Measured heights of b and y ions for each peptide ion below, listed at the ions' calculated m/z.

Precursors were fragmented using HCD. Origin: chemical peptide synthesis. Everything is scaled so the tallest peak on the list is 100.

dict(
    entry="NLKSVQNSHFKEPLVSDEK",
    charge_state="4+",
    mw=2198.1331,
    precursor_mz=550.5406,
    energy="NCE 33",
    data=[(1191.626, 6, "y10"), (1155.591, 3, "b10"), (1044.557, 5, "y9"), (922.463, 9, "y16 2+"), (916.462, 10, "y8"), (878.947, 5, "y15 2+"), (829.413, 9, "y14 2+"), (811.936, 9, "b14 2+"), (787.420, 43, "y7"), (784.431, 4, "b7"), (765.383, 11, "y13 2+"), (755.394, 10, "b13 2+"), (708.362, 8, "y12 2+"), (706.868, 21, "b12 2+"), (690.367, 28, "y6"), (670.388, 12, "b6"), (664.846, 10, "y11 2+"), (642.346, 22, "b11 2+"), (642.002, 7, "b17 3+"), (615.311, 10, "y16 3+"), (596.316, 2, "y10 2+"), (586.300, 4, "y15 3+"), (577.283, 100, "y5"), (574.649, 7, "b15 3+"), (542.330, 9, "b5"), (541.626, 14, "b14 3+"), (522.782, 4, "y9 2+"), (504.765, 6, "b9 2+"), (503.932, 32, "b13 3+"), (478.214, 88, "y4"), (471.581, 4, "b12 3+"), (443.261, 21, "b4"), (436.235, 2, "b8 2+"), (394.213, 24, "y7 2+"), (391.182, 14, "y3"), (356.229, 19, "b3"), (335.698, 3, "b6 2+"), (289.145, 2, "y5 2+"), (276.155, 68, "y2"), (147.113, 25, "y1")]
)

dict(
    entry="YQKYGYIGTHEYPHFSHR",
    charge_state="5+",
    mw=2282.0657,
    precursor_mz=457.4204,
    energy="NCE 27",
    data=[(1072.496, 4, "y8"), (943.453, 11, "y7"), (850.900, 10, "y14 2+"), (822.389, 3, "y13 2+"), (803.372, 10, "b6"), (800.875, 7, "b13 2+"), (780.390, 31, "y6"), (752.349, 12, "b12 2+"), (740.858, 22, "y12 2+"), (684.316, 94, "y11 2+"), (683.337, 13, "y5"), (670.817, 12, "b11 2+"), (655.805, 13, "y10 2+"), (640.309, 9, "b5"), (621.957, 60, "y15 3+"), (606.296, 10, "b10 2+"), (605.281, 40, "y9 2+"), (583.287, 3, "b4"), (579.939, 7, "b14 3+"), (567.602, 59, "y14 3+"), (548.595, 30, "y13 3+"), (546.278, 100, "y4"), (537.766, 3, "b9 2+"), (536.752, 29, "y8 2+"), (501.902, 3, "b12 3+"), (494.241, 89, "y12 3+"), (472.230, 15, "y7 2+"), (456.546, 80, "y11 3+"), (447.547, 3, "b11 3+"), (437.539, 11, "y10 3+"), (420.224, 7, "b3"), (404.533, 10, "b10 3+"), (403.856, 48, "y9 3+"), (399.210, 78, "y3"), (390.699, 32, "y6 2+"), (342.172, 14, "y5 2+"), (312.178, 15, "y2"), (292.129, 25, "b2"), (273.643, 34, "y4 2+"), (175.119, 40, "y1"), (156.593, 2, "y2 2+")]
)

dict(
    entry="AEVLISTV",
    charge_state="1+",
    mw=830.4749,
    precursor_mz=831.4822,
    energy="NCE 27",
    data=[(714.403, 2, "b7"), (631.403, 1, "y6"), (613.356, 7, "b6"), (532.334, 3, "y5"), (526.324, 24, "b5"), (419.250, 3, "y4"), (413.239, 100, "b4"), (306.166, 6, "y3"), (300.155, 93, "b3"), (219.134, 7, "y2"), (201.087, 15, "b2")]
)

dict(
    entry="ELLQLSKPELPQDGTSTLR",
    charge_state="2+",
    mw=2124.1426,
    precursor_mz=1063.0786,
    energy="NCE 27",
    data=[(1528.797, 16, "y14"), (1491.805, 11, "b13"), (1441.765, 11, "y13"), (1313.670, 100, "y12"), (1151.667, 11, "b10"), (1087.574, 5, "y10"), (974.490, 32, "y9"), (942.015, 11, "y17 2+"), (885.473, 11, "y16 2+"), (821.444, 5, "y15 2+"), (812.488, 11, "b7"), (684.393, 11, "b6"), (634.352, 32, "y6"), (597.361, 16, "b5"), (484.277, 16, "b4")]
)

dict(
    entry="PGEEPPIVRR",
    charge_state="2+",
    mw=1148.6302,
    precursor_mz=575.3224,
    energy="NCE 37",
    data=[(1052.585, 12, "y9"), (995.563, 3, "y8"), (975.526, 9, "b9"), (866.521, 5, "y7"), (819.425, 3, "b8"), (737.478, 61, "y6"), (640.425, 27, "y5"), (543.373, 3, "y4"), (526.796, 15, "y9 2+"), (510.219, 5, "b5"), (498.285, 6, "y8 2+"), (488.267, 3, "b9 2+"), (433.764, 11, "y7 2+"), (430.288, 4, "y3"), (413.167, 43, "b4"), (369.243, 100, "y6 2+"), (320.716, 21, "y5 2+"), (284.124, 56, "b3"), (175.119, 58, "y1"), (155.081, 36, "b2")]
)

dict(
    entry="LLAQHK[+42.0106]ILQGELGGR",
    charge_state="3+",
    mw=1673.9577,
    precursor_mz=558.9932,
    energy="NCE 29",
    data=[(1112.642, 9, "y10"), (959.604, 20, "b8"), (942.537, 11, "y9"), (846.520, 42, "b7"), (829.453, 33, "y8"), (781.444, 19, "y14 2+"), (733.436, 36, "b6"), (724.902, 58, "y13 2+"), (716.369, 76, "y7"), (625.354, 25, "y11 2+"), (588.310, 100, "y6"), (572.846, 3, "b10 2+"), (531.289, 11, "y5"), (480.305, 3, "b8 2+"), (423.763, 12, "b7 2+"), (402.246, 30, "y4"), (367.221, 11, "b6 2+"), (289.162, 26, "y3"), (227.175, 25, "b2")]
)